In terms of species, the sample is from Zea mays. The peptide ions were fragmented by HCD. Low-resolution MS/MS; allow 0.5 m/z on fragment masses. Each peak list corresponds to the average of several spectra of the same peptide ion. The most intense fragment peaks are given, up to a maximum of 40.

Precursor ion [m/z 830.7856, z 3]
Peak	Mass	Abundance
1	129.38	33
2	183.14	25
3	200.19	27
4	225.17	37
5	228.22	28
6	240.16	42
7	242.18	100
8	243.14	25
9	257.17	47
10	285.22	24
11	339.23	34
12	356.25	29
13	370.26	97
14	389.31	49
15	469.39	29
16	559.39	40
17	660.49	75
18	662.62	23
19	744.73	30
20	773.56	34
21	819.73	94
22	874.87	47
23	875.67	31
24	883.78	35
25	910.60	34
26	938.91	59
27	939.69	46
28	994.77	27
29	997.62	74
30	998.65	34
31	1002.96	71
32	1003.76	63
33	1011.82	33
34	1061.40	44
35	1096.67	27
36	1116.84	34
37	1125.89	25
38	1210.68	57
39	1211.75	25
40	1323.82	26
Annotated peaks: y3 +NQK at 389.31; y5 +GI at 559.39; y6 +T at 660.49; y7 +I at 773.56; y9 +SH at 997.62; y10 +V at 1096.67; y11 +N at 1210.68; y12 +L at 1323.82; y12^2+ at 662.62; y16^2+ at 819.73; y17^2+ +Q at 883.78; y19^2+ +QQ at 1011.82; y20^2+ +V at 1061.40; b2 +LQ at 242.18; b3 +Q at 370.26; b4 +V at 469.39; y2-18 at 257.17; b2-17 at 225.17; y8 or b8 at 910.60; y9 isotope at 998.65; y11 isotope at 1211.75
Ranking: {"LQQVQQQGGSLLNVSHITGINQK": 0.99}
Formula: C106H180N34O35
Calculated mass: 2489.3350 Da
Order not shown by the fragments: L1-Q2, G8-L11, S15-H16, G19-I20, N21-K23